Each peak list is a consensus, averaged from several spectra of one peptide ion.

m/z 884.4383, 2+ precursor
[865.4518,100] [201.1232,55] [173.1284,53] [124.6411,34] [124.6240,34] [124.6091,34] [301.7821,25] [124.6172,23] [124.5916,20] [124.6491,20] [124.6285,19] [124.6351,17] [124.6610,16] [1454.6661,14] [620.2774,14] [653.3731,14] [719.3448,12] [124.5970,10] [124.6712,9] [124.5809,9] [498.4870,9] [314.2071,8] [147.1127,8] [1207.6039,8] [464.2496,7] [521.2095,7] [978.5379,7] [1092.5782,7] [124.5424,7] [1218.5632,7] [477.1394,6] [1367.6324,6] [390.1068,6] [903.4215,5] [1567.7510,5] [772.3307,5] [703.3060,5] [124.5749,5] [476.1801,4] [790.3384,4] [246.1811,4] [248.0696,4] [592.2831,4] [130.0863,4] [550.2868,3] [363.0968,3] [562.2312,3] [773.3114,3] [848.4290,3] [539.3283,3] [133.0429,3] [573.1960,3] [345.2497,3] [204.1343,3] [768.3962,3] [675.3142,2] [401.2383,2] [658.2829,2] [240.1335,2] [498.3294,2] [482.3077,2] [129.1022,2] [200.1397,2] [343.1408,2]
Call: TVLSC(cam)DNIPDNGHVVK, almost certain, 99%
Explained intensity: 53%; Bonds covered: 14 of 15; From protein: Uncharacterized oxidoreductase YeiQ (yeiQ, P33029); Residues: 181-196
Identified fragments:
865.4518 → y8
201.1232 → b2
173.1284 → a2
1454.6661 → y13
620.2774 → int. PDNGHV
653.3731 → y6
314.2071 → b3
147.1127 → y1
1207.6039 → y11
521.2095 → int. PDNGH
978.5379 → y9
1092.5782 → y10
477.1394 → int. SC(cam)DN
1367.6324 → y12
390.1068 → int. C(cam)DN
903.4215 → b8
1567.7510 → y14
772.3307 → b7-H2O
703.3060 → b13-H2O 2+
476.1801 → int. LSC(cam)D
790.3384 → b7
246.1811 → y2
248.0696 → int. SC(cam)
130.0863 → y1-NH3
363.0968 → int. SC(cam)D
773.3114 → b7-NH3
848.4290 → y8-NH3
539.3283 → y5
133.0429 → imm(C(cam))
345.2497 → y3
768.3962 → y7
675.3142 → y12-H2O 2+
401.2383 → b4
658.2829 → b6-H2O
482.3077 → y4
129.1022 → y1-H2O

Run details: The analysed material came from Escherichia coli. Spectra were acquired by HCD fragmentation.